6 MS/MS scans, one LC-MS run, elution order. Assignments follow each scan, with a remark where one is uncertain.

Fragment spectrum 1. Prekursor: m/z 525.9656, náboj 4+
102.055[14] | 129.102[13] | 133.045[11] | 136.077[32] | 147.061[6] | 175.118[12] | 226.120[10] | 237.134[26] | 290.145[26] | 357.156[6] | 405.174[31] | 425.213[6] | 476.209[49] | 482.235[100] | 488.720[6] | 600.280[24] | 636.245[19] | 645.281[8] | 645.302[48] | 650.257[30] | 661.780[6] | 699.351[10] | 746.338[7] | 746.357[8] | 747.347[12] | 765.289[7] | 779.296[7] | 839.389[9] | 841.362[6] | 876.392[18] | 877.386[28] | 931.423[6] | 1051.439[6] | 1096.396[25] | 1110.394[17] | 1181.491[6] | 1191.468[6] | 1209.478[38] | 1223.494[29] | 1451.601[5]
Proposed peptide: VHTEC[+57.0215]C[+57.0215]HGDLLEC[+71.0371]ADDR, fairly high, 90%
Fragment ions:
476.21 → y4+
1209.48 → b10+
405.17 → y3+
650.26 → y5+
237.13 → b2+
290.15 → y2+
1096.40 → b9+
102.06 → immonium E
175.12 → y1+
779.30 → y6+
661.78 → b11++
1191.47 → b10-H2O+
1451.60 → b12+

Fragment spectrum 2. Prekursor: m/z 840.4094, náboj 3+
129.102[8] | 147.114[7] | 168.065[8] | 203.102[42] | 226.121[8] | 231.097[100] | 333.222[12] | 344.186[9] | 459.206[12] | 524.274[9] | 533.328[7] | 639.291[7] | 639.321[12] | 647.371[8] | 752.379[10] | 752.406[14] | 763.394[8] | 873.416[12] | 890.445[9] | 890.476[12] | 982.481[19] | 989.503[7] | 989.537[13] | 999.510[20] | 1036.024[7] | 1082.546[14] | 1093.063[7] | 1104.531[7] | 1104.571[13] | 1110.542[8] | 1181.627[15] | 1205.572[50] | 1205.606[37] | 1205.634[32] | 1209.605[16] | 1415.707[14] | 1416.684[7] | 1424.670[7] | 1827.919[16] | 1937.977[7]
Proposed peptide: TEIDKPSQM[+57.0215]QVTDVQDNSISVK, medium, 70%
Fragment ions:
231.10 → b2+
203.10 → a2+
1205.61 → y11+
1209.61 → y21++
1415.71 → b12+
989.54 → y9+
1104.57 → y10+
873.42 → y8-NH3+
459.21 → b4+
890.45 → y8+
344.19 → b3+
129.10 → y1-H2O+
647.37 → y6+
147.11 → y1+
533.33 → y5+

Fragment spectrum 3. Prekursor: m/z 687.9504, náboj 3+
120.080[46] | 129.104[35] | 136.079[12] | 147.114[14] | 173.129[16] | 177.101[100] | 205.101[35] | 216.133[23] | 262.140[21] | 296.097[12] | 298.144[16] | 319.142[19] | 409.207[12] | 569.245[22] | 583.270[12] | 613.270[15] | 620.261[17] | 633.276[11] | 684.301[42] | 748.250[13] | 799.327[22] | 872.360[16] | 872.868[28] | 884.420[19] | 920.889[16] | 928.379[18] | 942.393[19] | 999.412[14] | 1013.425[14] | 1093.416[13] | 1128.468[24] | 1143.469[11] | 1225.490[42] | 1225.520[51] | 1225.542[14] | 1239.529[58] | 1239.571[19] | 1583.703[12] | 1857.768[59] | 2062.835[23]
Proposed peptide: GFNC[+57.0215]ESKPE[+14.0157]AEETC[+57.0215]FDK, low, 40%; alternatively GFNC[+57.0215]ESKPEAE[+14.0157]ETC[+57.0215]FDK, very low, 30%; alternatively GFNC[+57.0215]E[+14.0157]SKPEAEETC[+57.0215]FDK, very low, 5%; alternatively GFNC[+57.0215]ESK[+14.0157]PEAEETC[+57.0215]FDK, very low, 5%
Positional isomers that this scan does not fully resolve.
Fragment ions, taking the likeliest candidate:
177.10 → a2+
1857.77 → y15+
1239.53 → y10+
120.08 → immonium F
684.30 → y11++
129.10 → y1-H2O+
205.10 → b2+
872.87 → y14++ iso1
216.13 → internal SK
799.33 → y6+
569.25 → y4+
262.14 → y2+
319.14 → b3+
928.38 → y7+
620.26 → y10++
920.89 → y15-NH3++
872.36 → y14++
147.11 → y1+
999.41 → y8+
409.21 → y3+
1583.70 → y13+

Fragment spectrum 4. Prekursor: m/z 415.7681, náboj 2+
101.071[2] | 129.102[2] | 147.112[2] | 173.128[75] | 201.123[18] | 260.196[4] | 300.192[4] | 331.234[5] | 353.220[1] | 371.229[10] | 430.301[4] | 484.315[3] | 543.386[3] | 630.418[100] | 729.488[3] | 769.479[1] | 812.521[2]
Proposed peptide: TVSLVAIK, high, 99%
Fragment ions:
630.42 → y6+
173.13 → a2+
201.12 → b2+
371.23 → internal SLVA
331.23 → y3+
430.30 → y4+
300.19 → internal VSL
260.20 → y2+
729.49 → y7+
543.39 → y5+
147.11 → y1+
129.10 → y1-H2O+

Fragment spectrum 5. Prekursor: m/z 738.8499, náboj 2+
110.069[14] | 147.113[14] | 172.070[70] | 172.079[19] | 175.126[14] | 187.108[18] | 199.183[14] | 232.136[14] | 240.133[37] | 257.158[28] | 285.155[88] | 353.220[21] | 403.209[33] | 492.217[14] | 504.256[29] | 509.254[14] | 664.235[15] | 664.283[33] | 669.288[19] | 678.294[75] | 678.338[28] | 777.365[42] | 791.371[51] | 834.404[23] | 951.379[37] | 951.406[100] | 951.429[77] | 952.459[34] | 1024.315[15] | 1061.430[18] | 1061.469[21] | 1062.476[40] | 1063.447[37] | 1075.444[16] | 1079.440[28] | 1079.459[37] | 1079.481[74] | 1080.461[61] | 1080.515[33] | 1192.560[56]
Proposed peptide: GNLLQC[+57.0215]IC[+71.0371]TGNGR, fairly high, 90%
Fragment ions:
951.41 → y8+
285.16 → b3+
678.29 → y6+
1079.48 → y9+
172.07 → b2+
1192.56 → y10+
791.37 → y7+
403.21 → y4+
504.26 → y5+
257.16 → a3+
1061.47 → y9-H2O+
232.14 → y2+

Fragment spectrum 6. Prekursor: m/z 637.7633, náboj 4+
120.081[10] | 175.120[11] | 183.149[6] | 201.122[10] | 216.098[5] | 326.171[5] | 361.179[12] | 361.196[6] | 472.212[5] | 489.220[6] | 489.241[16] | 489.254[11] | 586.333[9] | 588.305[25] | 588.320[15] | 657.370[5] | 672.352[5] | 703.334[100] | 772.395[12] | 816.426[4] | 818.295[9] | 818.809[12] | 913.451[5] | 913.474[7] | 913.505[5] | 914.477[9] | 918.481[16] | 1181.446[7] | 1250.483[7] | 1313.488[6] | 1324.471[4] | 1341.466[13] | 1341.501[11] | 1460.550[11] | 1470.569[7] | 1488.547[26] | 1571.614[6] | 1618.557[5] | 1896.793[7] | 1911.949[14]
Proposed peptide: TNTNVNC[+57.0215]PIEC[+57.0215]FM[+15.9949]PLDVQADR and a calcium ion in place of two protons (+37.947 Da), position not fixed by the fragments, fairly high, 90%
Fragment ions:
703.33 → y6+
1488.55 → b12+
588.31 → y5+
489.24 → y4+
361.18 → y3+
1341.50 → b11+
175.12 → y1+
1460.55 → a12+
120.08 → immonium F
1470.57 → b12-H2O+
1181.45 → b10+
913.47 → y8+
1313.49 → a11+
1618.56 → b13-NH3+
326.17 → internal PLD
216.10 → b2+
472.21 → y4-NH3+
1324.47 → b11-NH3+
816.43 → y7+

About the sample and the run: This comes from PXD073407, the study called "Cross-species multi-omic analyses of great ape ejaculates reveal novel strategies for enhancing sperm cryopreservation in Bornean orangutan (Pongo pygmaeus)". Species in the dataset: Pan troglodytes and Pongo pygmaeus. Sample conditions: material: seminal plasma. The sample was digested using trypsin. Measured on Orbitrap Fusion.